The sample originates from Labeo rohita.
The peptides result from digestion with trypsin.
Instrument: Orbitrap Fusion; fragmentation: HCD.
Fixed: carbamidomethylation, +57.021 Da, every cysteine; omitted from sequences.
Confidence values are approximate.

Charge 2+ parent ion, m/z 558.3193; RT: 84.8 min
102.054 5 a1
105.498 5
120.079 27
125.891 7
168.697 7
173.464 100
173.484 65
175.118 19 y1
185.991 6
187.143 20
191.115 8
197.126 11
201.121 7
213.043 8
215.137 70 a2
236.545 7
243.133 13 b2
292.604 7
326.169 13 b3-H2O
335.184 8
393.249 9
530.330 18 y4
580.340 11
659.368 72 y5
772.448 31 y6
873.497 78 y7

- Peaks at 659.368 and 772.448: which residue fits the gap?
  That is a gap of 113.080, so it matches leucine or isoleucine (L/I) (residue mass 113.084).

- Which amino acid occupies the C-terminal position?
  Residue: arginine (R).

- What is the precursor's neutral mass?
  Taking the proton mass 1.00728 off the m/z and then multiplying by 2 gives 1114.624 Da.

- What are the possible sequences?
  EITIEELLR
Posterior probability: 99%

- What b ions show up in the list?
  b2.

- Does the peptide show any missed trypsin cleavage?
  No missed sites.